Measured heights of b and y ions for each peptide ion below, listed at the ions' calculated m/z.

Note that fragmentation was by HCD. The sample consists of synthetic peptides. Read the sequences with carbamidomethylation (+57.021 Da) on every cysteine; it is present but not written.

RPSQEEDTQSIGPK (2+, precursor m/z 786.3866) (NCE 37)
(147.1128 0.152) y1; (244.1656 0.531) y2; (254.1611 0.111) b2; (301.1870 1.000) y3;
(341.1932 0.012) b3; (414.2711 0.137) y4; (421.6856 0.025) b7²⁺; (469.2518 0.031) b4;
(472.2094 0.081) b8²⁺; (501.3031 0.116) y5; (536.2387 0.035) b9²⁺; (579.7547 0.035) b10²⁺;
(598.2944 0.067) b5; (629.3617 0.019) y6; (727.3369 0.094) b6; (730.4094 0.081) y7;
(842.3639 0.413) b7; (845.4363 0.015) y8; (943.4116 0.105) b8; (974.4789 0.014) y9;
(1071.4701 0.094) b9; (1103.5215 0.017) y10; (1158.5022 0.287) b10; (1271.5862 0.107) b11;
(1318.6121 0.015) y12; (1328.6077 0.212) b12; (1415.6649 0.025) y13

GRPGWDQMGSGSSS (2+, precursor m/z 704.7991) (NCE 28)
(193.0819 0.754) y2; (214.1299 1.000) b2; (280.1139 0.116) y3; (337.1354 0.087) y4;
(368.2041 0.029) b4; (399.1881 0.057) b7²⁺; (424.1674 0.105) y5; (464.7083 0.084) b8²⁺;
(481.1889 0.210) y6; (493.2191 0.149) b9²⁺; (536.7351 0.184) b10²⁺; (554.2834 0.281) b5;
(565.2458 0.251) b11²⁺; (608.7618 0.348) b12²⁺; (612.2294 0.148) y7; (652.2778 0.219) b13²⁺;
(669.3104 0.508) b6; (740.2880 0.044) y8; (797.3689 0.474) b7; (855.3149 0.020) y9;
(928.4094 0.720) b8; (985.4308 0.481) b9; (1072.4629 0.454) b10; (1129.4844 0.493) b11;
(1195.4684 0.447) y12; (1216.5164 0.444) b12; (1303.5485 0.029) b13

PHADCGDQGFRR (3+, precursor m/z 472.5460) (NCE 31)
(175.1190 0.052) y1; (235.1190 0.367) b2; (268.1586 0.006) y4²⁺; (306.1561 0.019) b3;
(331.2201 0.003) y2; (332.1879 0.477) y5²⁺; (377.1347 0.008) b7²⁺; (389.7014 0.010) y6²⁺;
(418.2121 0.009) y7²⁺; (421.1830 0.027) b4; (478.2885 0.004) y3; (498.2274 0.365) y8²⁺;
(535.3099 0.009) y4; (555.7409 0.182) y9²⁺; (581.2137 0.003) b5; (591.2595 1.000) y10²⁺;
(621.2595 0.005) b11²⁺; (638.2351 0.008) b6; (659.7889 0.328) y11²⁺; (663.3685 0.040) y5;
(753.2621 0.055) b7; (995.4476 0.005) y8

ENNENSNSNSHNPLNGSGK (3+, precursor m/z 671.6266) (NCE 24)
(204.1343 0.035) y2; (244.0928 0.191) b2; (336.6874 0.046) y7²⁺; (348.1878 0.033) y4;
(358.1357 0.063) b3; (462.2307 0.121) y5; (462.2383 0.121) y9²⁺; (487.1783 0.045) b4;
(505.7543 0.132) y10²⁺; (562.7758 0.103) y11²⁺; (606.2918 0.188) y12²⁺; (663.3133 0.358) y13²⁺;
(672.3675 0.211) y7; (706.8293 0.758) y14²⁺; (763.8508 1.000) y15²⁺; (786.4105 0.069) y8;
(828.3721 0.365) y16²⁺; (885.3935 0.629) y17²⁺

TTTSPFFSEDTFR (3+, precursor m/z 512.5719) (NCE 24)
(175.1190 0.204) y1; (203.1026 0.271) b2; (377.6719 0.117) y6²⁺; (391.1823 0.103) b4;
(423.2350 0.264) y3; (488.2351 0.103) b5; (538.2620 0.930) y4; (573.2667 0.261) y9²⁺;
(635.3035 0.767) b6; (667.3046 0.600) y5; (667.3066 0.600) y11²⁺; (754.3366 1.000) y6;
(901.4050 0.182) y7

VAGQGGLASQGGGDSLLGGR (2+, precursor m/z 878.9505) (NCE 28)
(171.1128 0.137) b2; (175.1190 0.049) y1; (228.1343 0.079) b3; (232.1404 0.080) y2;
(289.1619 0.460) y3; (356.1928 0.142) b4; (402.2459 0.211) y4; (413.2143 0.084) b5;
(470.2358 0.040) b6; (515.3300 0.069) y5; (552.2756 0.019) y12²⁺; (583.3198 0.133) b7;
(587.7942 0.009) y13²⁺; (602.3621 0.225) y6; (654.3569 0.137) b8; (672.8469 0.019) y15²⁺;
(701.3577 0.055) y16²⁺; (717.3890 0.052) y7; (741.3890 0.046) b9; (765.3870 0.073) y17²⁺;
(774.4105 0.099) y8; (793.8977 0.310) y18²⁺; (829.4163 0.103) y19²⁺; (831.4319 0.198) y9;
(869.4476 0.087) b10; (888.4534 0.785) y10; (926.4690 0.036) b11; (983.4905 0.010) b12;
(1016.5120 0.331) y11; (1103.5439 1.000) y12; (1155.5389 0.019) b14; (1174.5811 0.828) y13;
(1242.5709 0.009) b15; (1287.6652 0.125) y14; (1344.6866 0.172) y15; (1355.6550 0.018) b16;
(1401.7081 0.327) y16; (1468.7390 0.037) b17; (1586.7881 0.020) y18

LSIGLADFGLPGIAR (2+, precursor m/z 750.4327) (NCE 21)
(175.1190 0.039) y1; (201.1234 0.051) b2; (246.1561 0.136) y2; (314.2074 0.019) b3;
(359.2401 0.010) y3; (371.2289 0.172) b4; (416.2616 0.031) y4; (473.2613 0.003) y9²⁺;
(484.3130 0.172) b5; (508.7798 0.004) y10²⁺; (513.3143 1.000) y5; (555.3501 0.101) b6;
(565.3218 0.018) y11²⁺; (593.8326 0.078) y12²⁺; (626.3984 0.139) y6; (650.3746 0.488) y13²⁺;
(670.3770 0.132) b7; (683.4199 0.534) y7; (693.8906 0.077) y14²⁺; (817.4454 0.109) b8;
(830.4883 0.289) y8; (874.4669 0.081) b9; (945.5153 0.497) y9; (987.5510 0.234) b10;
(1016.5524 0.644) y10; (1084.6038 0.010) b11; (1129.6365 0.107) y11; (1141.6252 0.007) b12;
(1186.6578 0.261) y12; (1254.7092 0.051) b13; (1299.7419 0.024) y13; (1325.7463 0.019) b14;
(1386.7739 0.004) y14

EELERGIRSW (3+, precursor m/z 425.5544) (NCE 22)
(205.0972 0.008) y1; (259.0925 0.014) b2; (292.1292 0.014) y2; (309.6715 0.011) y5²⁺;
(387.7221 0.444) y6²⁺; (448.2303 0.087) y3; (452.2434 0.909) y7²⁺; (508.7854 1.000) y8²⁺;
(535.7831 0.009) b9²⁺; (561.3143 0.019) y4; (573.3067 0.088) y9²⁺; (618.3358 0.069) y5

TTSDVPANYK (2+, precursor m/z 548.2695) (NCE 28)
(147.1128 0.050) y1; (203.1026 0.428) b2; (290.1347 0.007) b3; (296.6581 0.023) y5²⁺;
(310.1761 0.033) y2; (346.1923 0.013) y6²⁺; (405.1616 0.131) b4; (424.2191 0.051) y3;
(447.2218 0.009) y8²⁺; (495.2562 0.033) y4; (497.7456 0.019) y9²⁺; (504.2300 0.037) b5;
(592.3090 1.000) y5; (691.3774 0.201) y6; (786.3629 0.005) b8; (806.4043 0.162) y7;
(893.4363 0.796) y8; (994.4840 0.034) y9

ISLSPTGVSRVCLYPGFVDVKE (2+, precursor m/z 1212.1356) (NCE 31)
(201.1234 0.166) b2; (276.1554 0.748) y2; (314.2074 0.048) b3; (375.2238 0.485) y3;
(490.2508 0.203) y4; (589.3192 0.144) y5; (736.3876 0.038) y6; (767.4083 0.039) b14²⁺;
(890.4618 0.598) y8; (998.5629 0.070) b10; (1012.0195 0.166) y18²⁺; (1053.5251 0.110) y9;
(1055.5355 0.095) y19²⁺; (1097.6313 0.039) b11; (1138.6090 0.032) b21²⁺; (1155.5935 0.055) y21²⁺;
(1166.6093 0.039) y10; (1257.6620 0.059) b12; (1370.7461 0.195) b13; (1533.8093 1.000) b14;
(1668.8414 0.044) y14; (1834.9520 0.070) b17; (1934.0204 0.065) b18

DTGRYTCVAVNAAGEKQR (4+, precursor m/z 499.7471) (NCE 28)
(175.1190 0.086) y1; (216.1399 0.010) y3²⁺; (217.0819 0.151) b2; (274.1034 0.011) b3;
(303.1775 0.031) y2; (309.1719 0.015) y5²⁺; (324.8456 0.012) y9³⁺; (344.6905 0.043) y6²⁺;
(347.6614 0.046) b6²⁺; (380.2090 0.085) y7²⁺; (381.5474 0.021) y11³⁺; (427.6767 0.072) b7²⁺;
(430.2045 0.028) b4; (431.2725 0.032) y3; (434.8910 0.024) y12³⁺; (437.2305 0.388) y8²⁺;
(477.2109 0.055) b8²⁺; (486.7647 0.486) y9²⁺; (512.7295 0.016) b9²⁺; (522.2833 1.000) y10²⁺;
(560.3151 0.027) y4; (571.8174 0.276) y11²⁺; (574.9617 0.018) y15³⁺; (593.2678 0.035) b5;
(593.9688 0.593) y16³⁺; (617.3365 0.194) y5; (651.8328 0.080) y12²⁺; (688.3737 0.151) y6;
(694.3155 0.073) b6; (759.4108 0.096) y7; (854.3461 0.156) b7; (873.4537 0.133) y8;
(953.4146 0.035) b8; (972.5221 0.023) y9; (1024.4517 0.014) b9; (1043.5592 0.019) y10

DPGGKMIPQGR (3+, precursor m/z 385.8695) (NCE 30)
(175.1190 0.613) y1; (213.0870 0.061) b2; (229.1295 0.311) y4²⁺; (232.1404 0.102) y2;
(327.1299 0.015) b4; (360.1990 0.222) y3; (455.2249 0.067) b5; (457.2518 1.000) y4;
(472.2607 0.063) y9²⁺; (520.7871 0.012) y10²⁺; (570.3358 0.110) y5; (586.2654 0.098) b6;
(701.3763 0.106) y6

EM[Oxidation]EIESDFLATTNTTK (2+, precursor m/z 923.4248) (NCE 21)
(147.1128 0.037) y1; (248.1605 0.146) y2; (277.0853 0.234) b2; (349.2082 0.070) y3;
(406.1279 0.187) b3; (463.2511 0.219) y4; (519.2119 0.310) b4; (564.2988 0.374) y5;
(648.2545 0.214) b5; (665.3464 0.947) y6; (736.3835 1.000) y7; (849.4677 0.542) y8;
(850.3135 0.069) b7; (858.9034 0.089) y15²⁺; (996.5360 0.372) y9; (997.3819 0.170) b8;
(1110.4659 0.496) b9; (1181.5031 0.279) b10; (1198.5950 0.817) y11; (1282.5508 0.143) b11;
(1327.6376 0.796) y12; (1440.7217 0.081) y13; (1569.7643 0.072) y14

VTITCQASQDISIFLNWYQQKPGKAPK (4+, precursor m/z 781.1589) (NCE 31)
(147.1128 0.103) y1; (201.1234 0.373) b2; (244.1656 0.274) y2; (314.2074 0.015) b3;
(315.2027 0.150) y3; (415.2551 0.126) b4; (568.9789 0.043) y14³⁺; (572.8273 0.092) y10²⁺;
(575.2858 0.076) b5; (597.3719 0.398) y6; (665.8669 0.187) y11²⁺; (703.3444 0.133) b6;
(722.8884 0.449) y12²⁺; (774.3815 0.194) b7; (779.4304 0.410) y13²⁺; (852.9647 1.000) y14²⁺;
(909.5067 0.358) y15²⁺; (936.4777 0.057) b24³⁺; (953.0227 0.947) y16²⁺; (974.5042 0.049) y25³⁺;
(981.5840 0.075) y9; (989.4720 0.074) b9; (992.5076 0.048) b26³⁺; (1009.5648 0.177) y17²⁺;
(1067.0782 0.206) y18²⁺; (1104.4990 0.287) b10; (1131.1075 0.055) y19²⁺; (1144.6473 0.135) y10;
(1174.6235 0.081) y20²⁺; (1210.1421 0.073) y21²⁺; (1330.7267 0.052) y11; (1444.7695 0.056) y12